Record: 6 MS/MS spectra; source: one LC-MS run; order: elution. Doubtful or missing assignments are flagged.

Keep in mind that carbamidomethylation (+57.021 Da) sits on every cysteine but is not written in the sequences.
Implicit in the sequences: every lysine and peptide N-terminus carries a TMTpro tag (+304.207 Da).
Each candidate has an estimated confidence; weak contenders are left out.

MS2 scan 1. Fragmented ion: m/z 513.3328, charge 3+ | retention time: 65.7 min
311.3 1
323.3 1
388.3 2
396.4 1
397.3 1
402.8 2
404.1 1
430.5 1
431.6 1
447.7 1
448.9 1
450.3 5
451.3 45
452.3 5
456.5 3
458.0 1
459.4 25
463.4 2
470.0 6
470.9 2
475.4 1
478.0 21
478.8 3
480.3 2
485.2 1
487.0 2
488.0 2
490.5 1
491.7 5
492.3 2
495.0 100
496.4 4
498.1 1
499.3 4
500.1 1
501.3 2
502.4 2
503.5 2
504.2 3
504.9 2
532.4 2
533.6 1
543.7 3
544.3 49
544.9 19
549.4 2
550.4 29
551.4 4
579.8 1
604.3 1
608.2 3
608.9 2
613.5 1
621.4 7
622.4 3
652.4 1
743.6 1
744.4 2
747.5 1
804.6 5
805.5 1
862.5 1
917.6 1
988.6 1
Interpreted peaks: {"b(5)++": 402.8, "b(6)-H2O++": 450.3, "y(1)": 451.3, "y(1) 13C": 452.3, "b(6)++": 459.4, "b(7)++": 495.0, "b(8)++": 544.3, "y(2)": 550.4, "y(2) 13C": 551.4, "y(3)": 621.4, "y(3) 13C": 622.4, "b(5)": 804.6, "b(5) 13C": 805.5}
Best hit: VTELGLAVK
Estimated confidence: almost certain
Modified residues: only the fixed ones; Monoisotopic mass: 1536.9736 Da; Backbone bonds with an ion: 4 of 8; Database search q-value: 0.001; Order taken from the database: V1-G5

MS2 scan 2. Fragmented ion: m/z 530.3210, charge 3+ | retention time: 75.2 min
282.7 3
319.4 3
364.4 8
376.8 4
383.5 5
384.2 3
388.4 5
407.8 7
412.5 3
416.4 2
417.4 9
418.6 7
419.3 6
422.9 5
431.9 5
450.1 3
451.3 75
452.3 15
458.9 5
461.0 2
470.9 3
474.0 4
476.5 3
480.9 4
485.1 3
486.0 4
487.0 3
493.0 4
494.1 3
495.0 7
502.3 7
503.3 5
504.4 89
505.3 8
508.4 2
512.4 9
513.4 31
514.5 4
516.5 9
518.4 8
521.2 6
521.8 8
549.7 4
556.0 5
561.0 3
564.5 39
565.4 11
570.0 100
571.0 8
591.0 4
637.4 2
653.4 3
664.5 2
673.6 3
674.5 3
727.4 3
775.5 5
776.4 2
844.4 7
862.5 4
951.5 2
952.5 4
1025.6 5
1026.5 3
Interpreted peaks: {"y(4)++": 407.8, "y(1)": 451.3, "y(1) 13C": 452.3, "b(6)-H2O++": 504.4, "b(6)++": 513.4, "y(2)": 564.5, "y(2) 13C": 565.4, "b(7)++": 570.0, "y(3)": 727.4, "b(4)": 775.5, "b(4) 13C": 776.4, "b(5)": 862.5, "b(6)": 1025.6, "b(6) 13C": 1026.5}
Best hit: DELLSYIK
Estimated confidence: almost certain
Modified residues: only the fixed ones; Monoisotopic mass: 1587.9369 Da; Backbone bonds with an ion: 4 of 7; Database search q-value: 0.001; Order taken from the database: D1-L4

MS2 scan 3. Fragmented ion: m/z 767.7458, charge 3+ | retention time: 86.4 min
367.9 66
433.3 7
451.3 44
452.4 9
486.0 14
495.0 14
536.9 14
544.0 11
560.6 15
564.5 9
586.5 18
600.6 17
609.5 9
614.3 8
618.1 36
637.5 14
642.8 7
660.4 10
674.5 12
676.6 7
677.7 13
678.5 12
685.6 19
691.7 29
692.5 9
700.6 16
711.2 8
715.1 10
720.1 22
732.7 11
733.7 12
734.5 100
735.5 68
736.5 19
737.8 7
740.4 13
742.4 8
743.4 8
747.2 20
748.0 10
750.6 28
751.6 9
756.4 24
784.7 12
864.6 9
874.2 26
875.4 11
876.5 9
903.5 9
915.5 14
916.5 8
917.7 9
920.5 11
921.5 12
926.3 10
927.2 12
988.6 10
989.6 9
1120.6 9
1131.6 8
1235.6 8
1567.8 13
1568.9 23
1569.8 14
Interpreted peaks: {"y(3)++": 367.9, "b(1)": 433.3, "y(1)": 451.3, "y(1) 13C": 452.4, "b(7)++": 560.6, "b(8)++": 618.1, "y(2)": 637.5, "b(3)": 674.5, "b(9)++": 691.7, "b(10)++": 720.1, "y(3)": 734.5, "b(11)++": 784.7, "y(5)-NH3": 903.5, "y(5)": 920.5, "b(6)": 988.6, "b(11)": 1567.8}
Best hit: QLQNSLMDFGEPWK
Estimated confidence: almost certain
Modified residues: only the fixed ones; Monoisotopic mass: 2300.2120 Da; Backbone bonds with an ion: 10 of 13; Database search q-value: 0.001; Order taken from the database: L2-Q3, N4-L6

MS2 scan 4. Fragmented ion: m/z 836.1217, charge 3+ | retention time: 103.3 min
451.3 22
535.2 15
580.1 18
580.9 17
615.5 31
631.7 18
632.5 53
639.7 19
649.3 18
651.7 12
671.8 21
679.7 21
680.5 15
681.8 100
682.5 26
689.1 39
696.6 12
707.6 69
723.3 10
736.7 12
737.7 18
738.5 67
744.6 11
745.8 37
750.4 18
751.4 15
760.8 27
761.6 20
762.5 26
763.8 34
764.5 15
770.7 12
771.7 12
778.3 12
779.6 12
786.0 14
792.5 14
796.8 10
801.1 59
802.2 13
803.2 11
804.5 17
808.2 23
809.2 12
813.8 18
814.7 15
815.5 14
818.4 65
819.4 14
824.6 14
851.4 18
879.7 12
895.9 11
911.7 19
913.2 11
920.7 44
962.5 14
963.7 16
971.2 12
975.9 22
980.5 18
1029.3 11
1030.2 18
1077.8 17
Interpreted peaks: {"y(4)": 535.2, "b(9)++": 615.5, "y(5)": 649.3, "b(11)++": 707.6, "y(6)": 750.4, "b(12)++": 763.8, "y(7)": 851.4, "b(15)-H2O++": 920.7, "y(8)": 980.5, "b(17)++": 1030.2}
Best hit: TLSNPLDLALALETTNSLCR
Estimated confidence: highly likely
Modified residues: only the fixed ones; Monoisotopic mass: 2505.3433 Da; Backbone bonds with an ion: 8 of 19; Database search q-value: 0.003; Order taken from the database: T1-A9, L10-A11, L18-R20

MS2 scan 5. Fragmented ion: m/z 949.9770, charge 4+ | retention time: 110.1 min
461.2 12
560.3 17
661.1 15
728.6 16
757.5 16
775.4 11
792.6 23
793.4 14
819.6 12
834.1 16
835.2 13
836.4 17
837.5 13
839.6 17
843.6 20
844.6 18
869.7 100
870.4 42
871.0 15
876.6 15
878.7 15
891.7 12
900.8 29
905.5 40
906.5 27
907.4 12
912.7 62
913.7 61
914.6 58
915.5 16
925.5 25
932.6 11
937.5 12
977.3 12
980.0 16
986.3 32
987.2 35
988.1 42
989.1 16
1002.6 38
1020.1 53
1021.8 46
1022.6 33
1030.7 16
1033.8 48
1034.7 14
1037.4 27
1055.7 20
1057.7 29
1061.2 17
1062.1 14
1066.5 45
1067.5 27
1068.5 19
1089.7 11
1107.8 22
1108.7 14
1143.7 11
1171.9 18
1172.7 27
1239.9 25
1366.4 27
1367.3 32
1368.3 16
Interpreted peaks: {"y(4)": 461.2, "y(5)": 560.3, "b(5)": 775.4, "y(7)": 836.4, "y(16)++": 912.7, "y(8)": 937.5, "y(17)++": 986.3, "b(16)++": 987.2, "y(18)++": 1021.8, "b(17)++": 1061.2, "b(7)": 1066.5, "b(7) 13C": 1067.5, "y(20)++": 1107.8, "y(22)++": 1171.9, "y(25)++": 1366.4}
Best hit: ATIANMCPEYGATAAFFPVDEVSITYLVQTGR
Estimated confidence: highly likely
Modified residues: only the fixed ones; Monoisotopic mass: 3795.8813 Da; Backbone bonds with an ion: 12 of 31; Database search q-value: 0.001; Order taken from the database: A1-N5, M6-C7, P8-Y10, G11-A12, T13-A14, P18-I24, Y26-L27, Q29-R32

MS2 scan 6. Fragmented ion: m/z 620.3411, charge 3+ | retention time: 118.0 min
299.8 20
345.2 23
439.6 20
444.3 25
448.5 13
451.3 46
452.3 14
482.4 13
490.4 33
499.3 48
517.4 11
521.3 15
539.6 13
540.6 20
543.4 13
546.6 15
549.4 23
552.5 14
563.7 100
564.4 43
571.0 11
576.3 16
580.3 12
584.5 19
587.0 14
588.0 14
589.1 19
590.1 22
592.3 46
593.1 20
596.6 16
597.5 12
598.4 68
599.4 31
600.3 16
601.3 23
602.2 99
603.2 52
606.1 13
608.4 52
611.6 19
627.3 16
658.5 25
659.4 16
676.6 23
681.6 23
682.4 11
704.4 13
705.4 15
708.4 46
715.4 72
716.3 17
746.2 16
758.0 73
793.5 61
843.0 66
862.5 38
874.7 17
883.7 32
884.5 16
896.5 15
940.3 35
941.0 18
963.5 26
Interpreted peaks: {"y(3)": 345.2, "y(4)": 444.3, "y(9)++": 482.4, "y(5)": 543.4, "b(8)-H2O++": 592.3, "b(8)++": 601.3, "y(6)": 658.5, "y(13)++": 704.4, "b(10)++": 708.4, "y(7)": 715.4, "y(7) 13C": 716.3, "b(11)++": 758.0, "b(12)++": 793.5, "b(13)++": 843.0, "y(8)": 862.5, "b(5)": 896.5, "y(9)": 963.5}
Best hit: M[Oxidation]VMTLTFGDVVAVR
Estimated confidence: more likely than not
Next best: MVM[Oxidation]TLTFGDVVAVR (less likely)
These differ only in where the modification sits.

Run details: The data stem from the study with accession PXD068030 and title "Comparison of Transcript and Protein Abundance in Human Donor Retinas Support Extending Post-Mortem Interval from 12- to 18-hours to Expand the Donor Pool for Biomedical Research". The sample was sourced from Homo sapiens. Cleavage enzyme: trypsin. Measured on Orbitrap Eclipse (CID). Expect fragment mass errors of up to 0.5 m/z.